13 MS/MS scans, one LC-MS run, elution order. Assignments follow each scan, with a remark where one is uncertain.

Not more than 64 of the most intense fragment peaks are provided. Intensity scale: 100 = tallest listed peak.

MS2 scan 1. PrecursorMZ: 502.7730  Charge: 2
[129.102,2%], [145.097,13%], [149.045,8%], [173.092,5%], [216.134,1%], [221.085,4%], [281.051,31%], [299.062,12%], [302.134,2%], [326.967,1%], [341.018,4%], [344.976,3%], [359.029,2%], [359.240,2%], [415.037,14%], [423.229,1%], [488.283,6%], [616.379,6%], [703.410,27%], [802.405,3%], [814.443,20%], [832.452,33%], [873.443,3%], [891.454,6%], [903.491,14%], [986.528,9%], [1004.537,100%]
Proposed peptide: TAESKERAL
Match confidence: 99%
Error: +1.6 ppm | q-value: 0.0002 | Order not fixed by the main ion series: none
Ion assignments: 1004.54 (parent), 832.45 (y7), 703.41 (y6), 814.44 (y7-H2O), 903.49 (y8), 145.10 (a2), 488.28 (y4), 616.38 (y5), 173.09 (b2), 873.44 (b8), 802.41 (b7), 302.13 (b3), 359.24 (y3), 216.13 (int(SK))

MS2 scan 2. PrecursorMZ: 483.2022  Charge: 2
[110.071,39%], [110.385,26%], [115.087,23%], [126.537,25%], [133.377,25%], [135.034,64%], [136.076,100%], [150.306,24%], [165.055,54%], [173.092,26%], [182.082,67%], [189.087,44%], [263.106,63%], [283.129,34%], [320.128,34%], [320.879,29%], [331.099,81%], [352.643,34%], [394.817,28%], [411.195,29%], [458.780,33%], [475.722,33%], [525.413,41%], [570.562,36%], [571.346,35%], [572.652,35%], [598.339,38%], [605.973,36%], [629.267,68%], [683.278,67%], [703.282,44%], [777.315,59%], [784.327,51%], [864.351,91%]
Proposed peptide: TSDNHGATY
Match confidence: 99%
Error: +1.3 ppm | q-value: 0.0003 | Order not fixed by the main ion series: D3-H5, G6-A7
Ion assignments: 136.08 (Imm-Y), 864.35 (y8), 182.08 (y1), 683.28 (b7), 777.32 (y7), 784.33 (b8), 189.09 (b2), 110.07 (Imm-H), 283.13 (y2), 411.20 (y4)

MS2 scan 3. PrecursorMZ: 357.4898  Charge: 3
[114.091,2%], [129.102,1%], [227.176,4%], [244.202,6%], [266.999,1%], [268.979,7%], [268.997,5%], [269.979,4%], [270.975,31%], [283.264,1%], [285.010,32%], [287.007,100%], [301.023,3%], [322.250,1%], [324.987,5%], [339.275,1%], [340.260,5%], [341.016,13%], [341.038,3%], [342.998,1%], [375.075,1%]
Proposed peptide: LILCDCDEF
Match confidence: 90%
Error: +1.4 ppm | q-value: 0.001 | Order not fixed by the main ion series: C4-F9
Ion assignments: 340.26 (b3), 227.18 (b2), 322.25 (b3-H2O)

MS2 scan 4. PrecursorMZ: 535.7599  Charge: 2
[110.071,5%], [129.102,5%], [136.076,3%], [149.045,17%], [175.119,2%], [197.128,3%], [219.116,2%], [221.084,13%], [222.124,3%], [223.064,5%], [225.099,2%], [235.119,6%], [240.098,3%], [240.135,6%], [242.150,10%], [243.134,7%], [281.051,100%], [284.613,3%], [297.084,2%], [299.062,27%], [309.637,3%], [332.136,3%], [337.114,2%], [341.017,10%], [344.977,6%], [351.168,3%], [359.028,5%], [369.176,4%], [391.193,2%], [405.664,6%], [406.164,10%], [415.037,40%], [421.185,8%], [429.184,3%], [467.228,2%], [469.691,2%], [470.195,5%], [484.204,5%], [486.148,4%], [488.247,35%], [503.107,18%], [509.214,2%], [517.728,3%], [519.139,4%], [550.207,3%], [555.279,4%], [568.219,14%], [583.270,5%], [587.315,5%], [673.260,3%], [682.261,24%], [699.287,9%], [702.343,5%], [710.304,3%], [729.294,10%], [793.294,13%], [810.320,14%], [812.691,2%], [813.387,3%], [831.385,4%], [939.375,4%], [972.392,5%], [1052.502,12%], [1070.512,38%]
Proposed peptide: (pyro)-QKEDVPSER
Match confidence: 90%
Error: +1.2 ppm | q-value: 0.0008 | Order not fixed by the main ion series: Q1-K2, S7-E8
Ion assignments: 1070.51 (parent), 488.25 (y4), 240.14 (b2), 702.34 (y6), 587.32 (y5), 484.20 (b4), 583.27 (b5), 555.28 (a5), 369.18 (b3), 831.39 (y7), 351.17 (b3-H2O), 222.12 (b2-H2O), 175.12 (y1), 391.19 (y3)
Likely interfering peptide: HPDAM(ox)NQQL/2 at m/z 535.24, with 235.12 (b2), 421.19 (b4), 568.22 (b5), 682.26 (b6), 810.32 (b7)

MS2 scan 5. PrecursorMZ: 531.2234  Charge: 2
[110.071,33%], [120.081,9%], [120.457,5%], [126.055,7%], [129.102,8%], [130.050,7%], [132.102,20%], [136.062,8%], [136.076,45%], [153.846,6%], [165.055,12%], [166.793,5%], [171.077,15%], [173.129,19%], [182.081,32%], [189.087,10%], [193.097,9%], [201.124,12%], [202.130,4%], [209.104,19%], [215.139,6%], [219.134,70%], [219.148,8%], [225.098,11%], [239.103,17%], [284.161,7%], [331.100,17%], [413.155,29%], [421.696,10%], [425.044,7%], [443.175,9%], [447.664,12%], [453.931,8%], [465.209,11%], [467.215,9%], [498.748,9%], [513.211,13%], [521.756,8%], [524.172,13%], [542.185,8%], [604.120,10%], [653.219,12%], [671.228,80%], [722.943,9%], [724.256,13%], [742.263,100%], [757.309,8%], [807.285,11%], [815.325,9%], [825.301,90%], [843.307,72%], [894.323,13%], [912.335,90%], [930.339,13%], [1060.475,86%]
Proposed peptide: HSDDSEATSL
Match confidence: 99%
Error: +1.3 ppm | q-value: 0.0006 | Order not fixed by the main ion series: H1-S2, D3-S5
Ion assignments: 742.26 (b7), 825.30 (b8-H2O), 912.34 (b9-H2O), 671.23 (b6), 843.31 (b8), 219.13 (y2), 110.07 (Imm-H), 413.16 (b8-H2O^2+), 132.10 (y1), 171.08 (int(TS-H2O)), 724.26 (b7-H2O), 930.34 (b9), 524.17 (b5-H2O), 201.12 (y2-H2O), 653.22 (b6-H2O), 225.10 (b2), 189.09 (int(TS)), 542.19 (b5)

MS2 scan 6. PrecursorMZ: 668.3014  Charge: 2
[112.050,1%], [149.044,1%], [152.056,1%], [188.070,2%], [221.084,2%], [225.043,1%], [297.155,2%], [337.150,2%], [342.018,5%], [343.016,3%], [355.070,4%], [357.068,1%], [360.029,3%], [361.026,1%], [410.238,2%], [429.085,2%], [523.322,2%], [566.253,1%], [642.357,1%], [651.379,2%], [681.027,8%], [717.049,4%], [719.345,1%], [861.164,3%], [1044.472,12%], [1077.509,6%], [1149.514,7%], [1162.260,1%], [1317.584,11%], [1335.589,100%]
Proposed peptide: EESRDGRVDSW
Match confidence: 90%
Error: +2.3 ppm | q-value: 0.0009 | Order not fixed by the main ion series: S3-D5, G6-D9
Ion assignments: 1335.59 (parent), 1044.47 (b9), 1077.51 (y9), 719.35 (y6), 566.25 (b10^2+)

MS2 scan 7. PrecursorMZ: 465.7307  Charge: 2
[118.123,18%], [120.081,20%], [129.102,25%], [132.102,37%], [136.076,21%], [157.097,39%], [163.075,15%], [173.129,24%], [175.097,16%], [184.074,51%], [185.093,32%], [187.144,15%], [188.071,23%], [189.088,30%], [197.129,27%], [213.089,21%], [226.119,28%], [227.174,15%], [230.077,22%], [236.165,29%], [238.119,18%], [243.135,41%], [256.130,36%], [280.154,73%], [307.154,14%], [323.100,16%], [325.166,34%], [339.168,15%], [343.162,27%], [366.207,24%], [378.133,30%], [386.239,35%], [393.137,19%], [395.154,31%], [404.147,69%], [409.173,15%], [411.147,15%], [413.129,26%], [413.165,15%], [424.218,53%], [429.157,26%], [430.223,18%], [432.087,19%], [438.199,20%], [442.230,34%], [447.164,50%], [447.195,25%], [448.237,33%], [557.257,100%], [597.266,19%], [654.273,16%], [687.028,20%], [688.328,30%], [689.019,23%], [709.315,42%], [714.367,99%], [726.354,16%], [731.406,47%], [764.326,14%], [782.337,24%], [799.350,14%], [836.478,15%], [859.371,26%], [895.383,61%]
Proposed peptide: SPASVDNQL
Match confidence: 99%
Error: +1.5 ppm | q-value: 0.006 | Order not fixed by the main ion series: S1-P2, N7-Q8
Ion assignments: 557.26 (b6), 424.22 (b5-H2O), 243.14 (y2-NH3), 157.10 (a2), 132.10 (y1), 256.13 (b3), 442.23 (b5), 185.09 (b2), 343.16 (b4), 782.34 (b8-NH3), 238.12 (b3-H2O), 654.27 (b7-NH3)

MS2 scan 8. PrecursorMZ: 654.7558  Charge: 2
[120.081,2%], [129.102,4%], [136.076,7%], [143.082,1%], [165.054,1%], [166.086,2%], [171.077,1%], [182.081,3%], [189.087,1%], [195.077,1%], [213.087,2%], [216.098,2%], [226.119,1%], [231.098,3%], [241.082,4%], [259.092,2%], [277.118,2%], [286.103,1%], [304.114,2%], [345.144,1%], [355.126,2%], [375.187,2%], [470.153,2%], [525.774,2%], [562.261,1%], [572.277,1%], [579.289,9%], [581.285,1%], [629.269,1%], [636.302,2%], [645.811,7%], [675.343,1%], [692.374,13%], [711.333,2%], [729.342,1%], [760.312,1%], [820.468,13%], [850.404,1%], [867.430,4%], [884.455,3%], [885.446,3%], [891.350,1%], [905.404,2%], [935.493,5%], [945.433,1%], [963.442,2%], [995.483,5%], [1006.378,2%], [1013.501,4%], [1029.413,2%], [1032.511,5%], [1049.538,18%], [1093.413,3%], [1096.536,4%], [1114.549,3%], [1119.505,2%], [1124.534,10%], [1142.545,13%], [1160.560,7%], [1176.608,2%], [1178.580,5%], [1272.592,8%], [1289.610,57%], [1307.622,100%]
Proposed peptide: NTSDMMGRM(ox)SY
Match confidence: 80%
Could also be: NTSDMM(ox)GRMSY (10%)
The fragments leave the site open.
Ion assignments for the leading candidate: 136.08 (Imm-Y), 182.08 (y1), 1093.41 (y9), 1006.38 (y8), 1029.41 (y9-CH4SO), 216.10 (b2), 891.35 (y7), 760.31 (y6), 286.10 (b3-NH3), 629.27 (y5)
Likely interfering peptide: EENDKLRQEF/2 at m/z 654.32, with 166.09 (y1), 259.09 (b2), 579.29 (y4), 692.37 (y5), 729.34 (b6), 820.47 (y6), 885.45 (b7), 935.49 (y7), 1013.50 (b8), 1049.54 (y8), 1142.55 (b9), 1178.58 (y9)

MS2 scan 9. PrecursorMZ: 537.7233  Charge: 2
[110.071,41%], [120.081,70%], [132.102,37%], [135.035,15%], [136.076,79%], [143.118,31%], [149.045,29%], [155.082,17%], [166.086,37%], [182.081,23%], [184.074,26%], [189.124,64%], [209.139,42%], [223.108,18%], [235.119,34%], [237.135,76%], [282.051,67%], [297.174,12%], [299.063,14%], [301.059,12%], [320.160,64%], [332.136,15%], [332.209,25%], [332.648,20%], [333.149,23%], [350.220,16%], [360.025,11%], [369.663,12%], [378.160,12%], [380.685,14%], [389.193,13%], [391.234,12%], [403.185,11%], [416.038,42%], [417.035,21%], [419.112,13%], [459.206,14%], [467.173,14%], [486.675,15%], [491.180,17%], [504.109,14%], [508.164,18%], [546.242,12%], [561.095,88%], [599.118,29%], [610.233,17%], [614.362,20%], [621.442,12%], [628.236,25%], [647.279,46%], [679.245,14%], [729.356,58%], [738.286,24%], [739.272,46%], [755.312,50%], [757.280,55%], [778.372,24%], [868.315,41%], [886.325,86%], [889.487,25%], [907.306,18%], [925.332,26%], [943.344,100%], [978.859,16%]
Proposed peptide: HPDYDEEGL
Match confidence: 99%
Error: +1.7 ppm | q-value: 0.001 | Order not fixed by the main ion series: H1-P2, D3-D5
Ion assignments: 943.34 (b8), 886.33 (b7), 136.08 (Imm-Y), 189.12 (y2), 757.28 (b6), 739.27 (b6-H2O), 868.32 (b7-H2O), 110.07 (Imm-H), 132.10 (y1), 235.12 (b2), 925.33 (b8-H2O), 628.24 (b5), 491.18 (int(PDYD)), 332.14 (b3-H2O)

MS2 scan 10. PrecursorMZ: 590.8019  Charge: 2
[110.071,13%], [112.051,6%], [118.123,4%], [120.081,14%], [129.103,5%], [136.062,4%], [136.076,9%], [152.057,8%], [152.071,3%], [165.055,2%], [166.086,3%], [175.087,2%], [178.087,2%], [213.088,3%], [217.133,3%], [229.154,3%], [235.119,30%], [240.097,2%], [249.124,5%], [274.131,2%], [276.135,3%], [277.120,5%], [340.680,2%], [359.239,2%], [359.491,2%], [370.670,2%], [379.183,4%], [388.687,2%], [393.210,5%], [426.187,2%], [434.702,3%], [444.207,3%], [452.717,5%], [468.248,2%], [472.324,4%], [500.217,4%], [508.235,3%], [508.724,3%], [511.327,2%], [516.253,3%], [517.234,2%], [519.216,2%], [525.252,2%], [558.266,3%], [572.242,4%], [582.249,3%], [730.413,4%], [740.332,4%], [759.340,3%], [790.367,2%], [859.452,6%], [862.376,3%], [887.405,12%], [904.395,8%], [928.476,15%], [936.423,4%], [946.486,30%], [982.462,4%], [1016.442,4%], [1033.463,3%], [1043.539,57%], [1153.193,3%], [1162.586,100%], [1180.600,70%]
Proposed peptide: HPSEEELRAL
Match confidence: 99%
Error: +0.7 ppm | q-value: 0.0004 | Order not fixed by the main ion series: R8-A9
Ion assignments: 1180.60 (parent), 1043.54 (y9), 946.49 (y8), 235.12 (b2), 928.48 (y8-H2O), 110.07 (Imm-H), 859.45 (y7), 472.32 (y4), 730.41 (y6), 516.25 (b9-H2O^2+), 525.25 (b9^2+), 359.24 (y3)

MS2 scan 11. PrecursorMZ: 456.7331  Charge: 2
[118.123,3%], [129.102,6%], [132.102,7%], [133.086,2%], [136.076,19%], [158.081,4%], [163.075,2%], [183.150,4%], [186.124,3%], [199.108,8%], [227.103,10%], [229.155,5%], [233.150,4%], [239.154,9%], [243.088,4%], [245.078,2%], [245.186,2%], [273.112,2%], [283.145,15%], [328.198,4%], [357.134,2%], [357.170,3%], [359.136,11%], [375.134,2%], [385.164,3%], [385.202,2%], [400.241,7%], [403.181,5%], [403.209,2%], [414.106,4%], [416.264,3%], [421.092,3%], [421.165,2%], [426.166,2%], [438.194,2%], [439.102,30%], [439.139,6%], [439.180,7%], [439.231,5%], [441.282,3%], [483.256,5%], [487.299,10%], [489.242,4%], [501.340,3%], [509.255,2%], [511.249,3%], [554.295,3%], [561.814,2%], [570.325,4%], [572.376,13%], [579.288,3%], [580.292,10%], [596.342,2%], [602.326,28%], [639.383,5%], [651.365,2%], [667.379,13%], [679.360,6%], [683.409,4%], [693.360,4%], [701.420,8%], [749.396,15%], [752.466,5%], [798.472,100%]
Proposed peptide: YFDAAGRL
Match confidence: 99%
Error: +1.7 ppm | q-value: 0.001 | Order not fixed by the main ion series: A5-R7
Ion assignments: 602.33 (y6), 136.08 (Imm-Y), 749.40 (y7), 283.15 (a2), 487.30 (y5), 132.10 (y1), 328.20 (y3-NH3), 416.26 (y4), 426.17 (b3)

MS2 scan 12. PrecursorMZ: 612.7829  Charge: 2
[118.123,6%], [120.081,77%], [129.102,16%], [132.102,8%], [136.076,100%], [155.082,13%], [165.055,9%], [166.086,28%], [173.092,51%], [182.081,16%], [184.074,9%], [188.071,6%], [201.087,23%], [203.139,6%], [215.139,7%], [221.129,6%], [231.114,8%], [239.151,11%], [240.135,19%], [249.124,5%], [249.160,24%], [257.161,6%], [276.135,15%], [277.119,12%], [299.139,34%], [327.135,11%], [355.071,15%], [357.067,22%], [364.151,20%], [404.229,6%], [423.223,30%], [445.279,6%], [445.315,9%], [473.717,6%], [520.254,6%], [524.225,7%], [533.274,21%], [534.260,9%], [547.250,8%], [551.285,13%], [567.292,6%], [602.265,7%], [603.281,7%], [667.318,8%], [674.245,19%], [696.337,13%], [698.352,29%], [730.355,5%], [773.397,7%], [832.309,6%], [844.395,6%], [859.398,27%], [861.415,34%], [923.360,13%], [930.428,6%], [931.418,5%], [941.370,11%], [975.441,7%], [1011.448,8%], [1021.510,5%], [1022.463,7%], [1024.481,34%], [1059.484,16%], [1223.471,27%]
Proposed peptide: AEYYFQKEF
Match confidence: 99%
Error: +1.1 ppm | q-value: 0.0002 | Order not fixed by the main ion series: A1-E2
Ion assignments: 136.08 (Imm-Y), 120.08 (Imm-F), 173.09 (a2), 861.42 (y6), 299.14 (int(YY-CO)), 1024.48 (y7), 423.22 (y3), 698.35 (y5), 166.09 (y1), 201.09 (b2), 533.27 (y4-H2O), 364.15 (b3), 1059.48 (b8), 276.14 (int(FQ)), 551.29 (y4), 277.12 (y2-H2O), 327.14 (int(YY)), 534.26 (y4-NH3), 602.27 (int(YYFQ)), 404.23 (int(FQK)), 257.16 (int(QK)), 844.40 (y6-NH3), 567.29 (int(YFQK)), 930.43 (b7)

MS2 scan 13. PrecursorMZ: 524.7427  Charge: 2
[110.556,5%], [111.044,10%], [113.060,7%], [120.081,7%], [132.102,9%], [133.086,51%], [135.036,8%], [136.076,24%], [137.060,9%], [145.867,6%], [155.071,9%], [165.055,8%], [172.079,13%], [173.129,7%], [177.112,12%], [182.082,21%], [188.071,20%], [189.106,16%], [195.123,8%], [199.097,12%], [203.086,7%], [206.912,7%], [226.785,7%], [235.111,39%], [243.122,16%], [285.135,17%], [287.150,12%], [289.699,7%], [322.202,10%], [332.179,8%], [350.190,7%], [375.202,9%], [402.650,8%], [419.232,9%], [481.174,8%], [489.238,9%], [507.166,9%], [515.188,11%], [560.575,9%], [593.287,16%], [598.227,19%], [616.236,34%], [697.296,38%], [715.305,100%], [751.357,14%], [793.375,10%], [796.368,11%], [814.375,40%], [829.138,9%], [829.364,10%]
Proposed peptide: HFDDTVVCL
Match confidence: 99%
Error: +1.3 ppm | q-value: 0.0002 | Order not fixed by the main ion series: H1-F2
Ion assignments: 715.31 (b6), 814.38 (b7), 235.11 (y2), 697.30 (b6-H2O), 616.24 (b5), 598.23 (b5-H2O), 285.14 (b2), 515.19 (b4), 796.37 (b7-H2O), 132.10 (y1), 120.08 (Imm-F), 203.09 (int(VC))

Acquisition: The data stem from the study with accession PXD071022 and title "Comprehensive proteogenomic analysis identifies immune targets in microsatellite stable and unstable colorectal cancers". Sample source (organism): Homo sapiens. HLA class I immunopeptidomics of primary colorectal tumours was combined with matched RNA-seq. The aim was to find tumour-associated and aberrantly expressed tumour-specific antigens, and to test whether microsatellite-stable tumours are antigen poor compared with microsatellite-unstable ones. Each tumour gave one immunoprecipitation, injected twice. Conditions of this sample: material: primary tumor tissue (rectum); clinical group: rectum adenocarcinoma; extract: HLA class I peptides (W6/32 immunoprecipitation). A protease was not used on the sample before the peptides were measured. The data come from Orbitrap Ascend.